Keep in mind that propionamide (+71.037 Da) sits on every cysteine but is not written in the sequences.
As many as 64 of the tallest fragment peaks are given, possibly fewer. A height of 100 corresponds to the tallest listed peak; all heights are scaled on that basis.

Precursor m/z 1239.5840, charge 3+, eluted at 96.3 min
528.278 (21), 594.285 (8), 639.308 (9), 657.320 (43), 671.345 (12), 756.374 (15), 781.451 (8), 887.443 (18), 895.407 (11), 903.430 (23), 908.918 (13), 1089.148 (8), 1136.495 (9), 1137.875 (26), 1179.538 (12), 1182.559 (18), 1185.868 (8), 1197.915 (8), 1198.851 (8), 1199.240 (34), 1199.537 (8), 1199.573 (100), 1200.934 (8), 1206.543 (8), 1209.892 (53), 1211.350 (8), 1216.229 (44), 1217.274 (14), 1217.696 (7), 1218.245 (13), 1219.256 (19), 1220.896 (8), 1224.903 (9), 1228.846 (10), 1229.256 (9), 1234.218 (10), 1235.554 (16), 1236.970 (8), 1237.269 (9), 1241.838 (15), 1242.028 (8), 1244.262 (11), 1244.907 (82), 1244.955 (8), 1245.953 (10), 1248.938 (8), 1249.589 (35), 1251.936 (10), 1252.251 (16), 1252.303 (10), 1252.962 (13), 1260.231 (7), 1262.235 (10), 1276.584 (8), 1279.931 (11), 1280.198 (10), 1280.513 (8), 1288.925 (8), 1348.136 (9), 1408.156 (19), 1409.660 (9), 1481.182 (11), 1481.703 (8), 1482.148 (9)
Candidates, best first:
  IAGTNAEVM(+15.99)PAQWEFQIGPCEGISM(+15.99)GDHLWVAR [60%]
Neutral mass: 3715.730 Da
Identified fragments: 781.451 y6 | 594.285 y10^2+ | 1481.182 y25^2+ | 528.278 b6 | 657.320 b7 | 903.430 b9 | 1199.573 b12 | 639.308 b7-H2O | 1182.559 b12-NH3 | 1218.245 p-CH4SO^3+

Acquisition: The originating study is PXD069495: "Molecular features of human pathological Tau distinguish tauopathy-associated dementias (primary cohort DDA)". Sample organism: Homo sapiens. Conditions of this sample: material: cerebral cortex; clinical group: chronic traumatic encephalopathy; extract: sarkosyl-insoluble fraction. enzyme=trypsin. Source instrument: timsTOF Pro.